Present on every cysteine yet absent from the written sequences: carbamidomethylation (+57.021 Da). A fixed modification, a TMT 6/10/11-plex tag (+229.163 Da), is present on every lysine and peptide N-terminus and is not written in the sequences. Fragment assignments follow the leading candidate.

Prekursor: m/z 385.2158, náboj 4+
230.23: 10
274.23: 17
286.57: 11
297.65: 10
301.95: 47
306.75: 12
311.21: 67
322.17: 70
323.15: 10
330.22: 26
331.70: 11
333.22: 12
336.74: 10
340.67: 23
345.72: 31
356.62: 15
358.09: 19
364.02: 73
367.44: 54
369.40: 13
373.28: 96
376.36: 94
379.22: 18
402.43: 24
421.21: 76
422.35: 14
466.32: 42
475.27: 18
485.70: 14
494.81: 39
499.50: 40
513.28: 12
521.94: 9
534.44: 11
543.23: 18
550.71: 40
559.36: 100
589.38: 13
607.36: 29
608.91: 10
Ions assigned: b6(3+) 311.21; y2 322.17; b4(2+) 345.72; b5(2+) 402.43; y3 421.21; y3 iso1 422.35; b2 or b6(2+) 466.32; b7(2+) 494.81; b8(2+) 559.36; y5 607.36; b9(2+) 608.91
Top hit: VHSHLQGEVFR, very high, 99%
Precursor error: -1.5 ppm; Matched intensity: 40%; Cleavages seen: 6 of 10; Measured neutral mass: 1536.834 Da; Order not fixed by the main ion series: V1-H4, F10-R11

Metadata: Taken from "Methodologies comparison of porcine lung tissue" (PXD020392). Sampled organism(s): Sus scrofa domesticus. The sample: material: lung tissue; tmt mix: control and hydrogen sulfide inhalation lung samples; fraction: fraction 4. Cleavage enzyme: trypsin. Run on Orbitrap Fusion Lumos, fragmented with CID. Fragments were measured at unit resolution, so match them within 0.5 m/z.